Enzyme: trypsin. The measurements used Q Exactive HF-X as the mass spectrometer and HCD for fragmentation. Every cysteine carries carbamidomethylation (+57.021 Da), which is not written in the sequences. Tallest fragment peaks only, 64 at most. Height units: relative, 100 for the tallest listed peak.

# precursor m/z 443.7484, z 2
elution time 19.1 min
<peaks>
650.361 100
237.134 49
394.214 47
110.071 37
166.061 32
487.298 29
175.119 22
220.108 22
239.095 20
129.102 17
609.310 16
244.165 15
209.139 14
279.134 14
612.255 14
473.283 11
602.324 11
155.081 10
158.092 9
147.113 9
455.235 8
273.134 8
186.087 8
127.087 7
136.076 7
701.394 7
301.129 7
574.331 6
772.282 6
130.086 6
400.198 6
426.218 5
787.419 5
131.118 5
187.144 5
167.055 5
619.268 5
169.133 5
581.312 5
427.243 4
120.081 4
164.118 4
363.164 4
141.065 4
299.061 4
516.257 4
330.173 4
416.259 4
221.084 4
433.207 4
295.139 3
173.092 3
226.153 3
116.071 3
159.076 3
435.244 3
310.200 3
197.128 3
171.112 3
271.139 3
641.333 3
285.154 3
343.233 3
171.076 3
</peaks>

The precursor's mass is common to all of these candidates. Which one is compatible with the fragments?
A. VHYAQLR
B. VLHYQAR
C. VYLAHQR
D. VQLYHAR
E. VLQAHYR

A - VHYAQLR. b and y ions that find a matching peak: 8 for A, 4 for B, 3 for C, 4 for D and 3 for E.

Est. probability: 99%
Assignments: 650.361 (y5), 237.134 (b2), 394.214 (y6++), 110.071 (imm H), 487.298 (y4), 175.119 (y1), 209.139 (a2), 158.092 (y1-NH3), 273.134 (int. HY-CO), 136.076 (imm Y), 301.129 (int. HY), 400.198 (b3), 787.419 (y6), 363.164 (int. YAQ), 416.259 (y3)